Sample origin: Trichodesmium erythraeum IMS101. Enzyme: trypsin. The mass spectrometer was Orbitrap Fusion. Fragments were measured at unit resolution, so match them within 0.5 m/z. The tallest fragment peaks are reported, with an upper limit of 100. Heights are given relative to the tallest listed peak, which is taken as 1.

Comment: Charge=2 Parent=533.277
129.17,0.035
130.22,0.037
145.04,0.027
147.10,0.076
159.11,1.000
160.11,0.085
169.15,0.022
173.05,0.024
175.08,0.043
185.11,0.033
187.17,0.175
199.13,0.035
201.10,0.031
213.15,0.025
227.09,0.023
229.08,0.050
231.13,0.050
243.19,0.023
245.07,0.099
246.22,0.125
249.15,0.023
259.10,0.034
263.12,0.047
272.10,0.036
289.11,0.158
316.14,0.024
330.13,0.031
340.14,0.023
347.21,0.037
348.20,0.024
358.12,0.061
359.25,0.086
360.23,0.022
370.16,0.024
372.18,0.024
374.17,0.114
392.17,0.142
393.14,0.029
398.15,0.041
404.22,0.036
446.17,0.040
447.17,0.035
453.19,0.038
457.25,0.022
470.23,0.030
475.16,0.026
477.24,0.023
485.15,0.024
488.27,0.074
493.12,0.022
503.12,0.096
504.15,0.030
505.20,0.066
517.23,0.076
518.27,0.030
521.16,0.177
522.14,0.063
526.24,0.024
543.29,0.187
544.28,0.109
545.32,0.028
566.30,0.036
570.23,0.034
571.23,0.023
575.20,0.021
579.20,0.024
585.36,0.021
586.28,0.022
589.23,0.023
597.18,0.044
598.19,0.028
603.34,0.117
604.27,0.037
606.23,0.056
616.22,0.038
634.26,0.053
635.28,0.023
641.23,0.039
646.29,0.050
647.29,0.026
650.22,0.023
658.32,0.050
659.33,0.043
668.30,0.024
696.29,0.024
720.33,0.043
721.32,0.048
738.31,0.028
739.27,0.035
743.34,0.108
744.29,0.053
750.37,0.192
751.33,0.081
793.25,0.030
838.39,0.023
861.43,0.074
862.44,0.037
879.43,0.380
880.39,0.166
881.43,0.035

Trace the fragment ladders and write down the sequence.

The uncharged mass of the precursor at m/z 533.277 (2+) is 1064.539 Da.

y ions, from the C-terminus, starting at water plus a proton (19.018):
y1 147.10: +128.08 = K/Q
y2 246.22: +99.12 = V
y3 359.25: +113.03 = L/I
y4 488.27: +129.02 = E
y5 603.34: +115.07 = D
y6 750.37: +147.03 = F
y7 879.43: +129.06 = E
Beyond the last y ion, up to the whole peptide (MH+): 186.12 = perhaps W, or A + D, or E + G, or S + V (order unknown)

Beginning at a proton (1.007), read the b ions from the N-terminus:
b? 187.17: +186.16 = perhaps W, or A + D, or E + G, or S + V (order unknown)
b? 316.14: +128.97 = E

That gives [186.16]EFDELV(K/Q); these steps do not settle the rest. Read L as L or I.

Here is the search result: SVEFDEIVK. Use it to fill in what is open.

186.16: SV, 186.100 by calculation
Whole peptide: calculated 1064.539 Da, measured 1064.539.

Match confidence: 99%
Fragment assignments: 159.11 a2, 879.43 y7, 750.37 y6, 187.17 b2, 880.39 y7 iso1, 246.22 y2, 603.34 y5, 359.25 y3, 751.33 y6 iso1, 147.10 y1, 488.27 y4, 861.43 y7-H2O, 604.27 y5 iso1, 316.14 b3, 586.28 y5-NH3, 360.23 y3 iso1, 169.15 b2-H2O